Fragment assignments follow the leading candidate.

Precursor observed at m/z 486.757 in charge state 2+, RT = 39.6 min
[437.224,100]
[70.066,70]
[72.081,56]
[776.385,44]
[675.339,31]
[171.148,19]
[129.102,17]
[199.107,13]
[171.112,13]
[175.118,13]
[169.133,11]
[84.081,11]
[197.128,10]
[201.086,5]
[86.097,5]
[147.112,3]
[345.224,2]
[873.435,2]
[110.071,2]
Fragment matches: y1 (175.118); y3 (345.224); y7 (675.339); y8 (776.385); y9 (873.435); y9 2+ (437.224); b2 (197.128); a2 (169.133); int AV (171.112); int PT (199.107); imm(P) (70.066); imm(V) (72.081)
ID: VPTGSADAVR (prob. 98%)
PTMs: none
Elemental formula: C40H69N13O15
Calculated monoisotopic mass: 971.5036 Da
Explained intensity: 86%
Bond coverage: 5 of 9
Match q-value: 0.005
Protein: Glutamylpolyamine synthetase (spuI, Q88CJ6)
Protein's organism: Pseudomonas putida
Observed mass: 971.499 Da
Residues whose order the peaks leave open: G4-D7, A8-V9

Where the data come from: Organism: Pseudomonas putida KT2440. Sample conditions: strain: PaW85 (KT2440 isogenic); material: whole cells; genotype: rluA deletion; medium: M9 glucose + casamino acids; time: mid-log phase. The digesting enzyme was trypsin. For these measurements the instrument was LTQ Orbitrap XL.